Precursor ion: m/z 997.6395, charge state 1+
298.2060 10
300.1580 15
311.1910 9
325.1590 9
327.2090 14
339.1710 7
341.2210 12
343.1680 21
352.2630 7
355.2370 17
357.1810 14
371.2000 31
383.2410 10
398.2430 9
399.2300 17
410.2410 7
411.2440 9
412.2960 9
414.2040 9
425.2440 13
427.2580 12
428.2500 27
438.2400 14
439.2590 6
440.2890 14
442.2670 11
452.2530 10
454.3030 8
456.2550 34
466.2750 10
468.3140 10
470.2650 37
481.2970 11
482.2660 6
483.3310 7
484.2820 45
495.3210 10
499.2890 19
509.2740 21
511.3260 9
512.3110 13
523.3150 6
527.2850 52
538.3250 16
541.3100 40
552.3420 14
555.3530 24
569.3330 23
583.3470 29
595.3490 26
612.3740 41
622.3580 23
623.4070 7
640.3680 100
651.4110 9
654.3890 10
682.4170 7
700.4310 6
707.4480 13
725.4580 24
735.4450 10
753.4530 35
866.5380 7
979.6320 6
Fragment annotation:
700.4310  y7
427.2580  b4
484.2820  b5
583.3470  b6
640.3680  b7
753.4530  b8
866.5380  b9
682.4170  y7-18
466.2750  b5-18
622.3580  b7-18
735.4450  b8-18
555.3530  a6
612.3740  a7
725.4580  a8
979.6320  parent-18
300.1580  internal IEG
327.2090  internal GVGI
343.1680  internal EGVG
399.2300  internal IEGV
Proposed peptide: ALIEGVGILL (prob. 0.99)
Mods: none
Molecular formula: C47H84N10O13
Monoisotopic mass: 996.6219 Da
Share of listed intensity explained: 40%
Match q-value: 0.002
From protein: Mitochondrial import inner membrane translocase subunit Tim17-B (TIMM17B, O60830)
Position in protein: 124-133
Measured neutral mass: 996.632 Da
Order taken from the database: A1-I3

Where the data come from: Source species: Homo sapiens. The sample: material: pancreatic islets; clinical group: non-diabetic donor; treatment: none (untreated); extract: HLA class I-bound peptides (W6/32 immunoprecipitation). Proteolytic digestion was not part of the sample preparation. Note that the instrument was timsTOF SCP.